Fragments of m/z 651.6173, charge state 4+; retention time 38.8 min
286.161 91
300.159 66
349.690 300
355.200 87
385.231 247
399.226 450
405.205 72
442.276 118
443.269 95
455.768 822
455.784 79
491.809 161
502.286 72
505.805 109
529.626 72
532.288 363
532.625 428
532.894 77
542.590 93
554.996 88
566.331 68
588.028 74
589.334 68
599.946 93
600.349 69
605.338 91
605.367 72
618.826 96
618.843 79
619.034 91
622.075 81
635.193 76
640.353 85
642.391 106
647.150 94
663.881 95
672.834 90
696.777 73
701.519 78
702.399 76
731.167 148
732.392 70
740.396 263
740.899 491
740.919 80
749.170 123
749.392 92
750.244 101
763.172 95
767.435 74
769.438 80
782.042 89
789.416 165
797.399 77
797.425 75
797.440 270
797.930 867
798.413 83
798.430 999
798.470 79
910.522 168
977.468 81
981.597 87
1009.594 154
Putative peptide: (pyro)-QRHPPVVLVPGDLGNQLEAKLDKP (90%)
Mods: cyclisation to pyroglutamate on the N-terminus
Elemental formula: C117H191N33O34
Matched intensity: 58%
Bonds covered: 7 of 23
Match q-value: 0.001
Protein: Lysosomal phospholipase A and acyltransferase (Pla2g15, Q8VEB4)
Position in protein: 35-58
Neutral mass: 2602.440 Da
Stretches of unproven order: Q1-H3, G11-P24
Labelled peaks:
300.159	b5(2+)
349.690	b6(2+)
399.226	b7(2+)
405.205	b3
455.768	b8(2+)
532.288	y15(3+)
532.625	y15(3+)+i
740.396	y14-18(2+)
740.899	y14-17(2+)
749.392	y14(2+)
789.416	y15-17(2+)
797.440	b7
797.930	y15(2+)
798.430	y15(2+)+i
910.522	b8
981.597	a9
1009.594	b9

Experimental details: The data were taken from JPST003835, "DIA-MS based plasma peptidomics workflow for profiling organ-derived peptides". Biological source: Mus musculus. Sample details: material: liver; extract: endogenous peptide extract. Proteolytic digestion was not part of the sample preparation. Acquisition was done on timsTOF HT.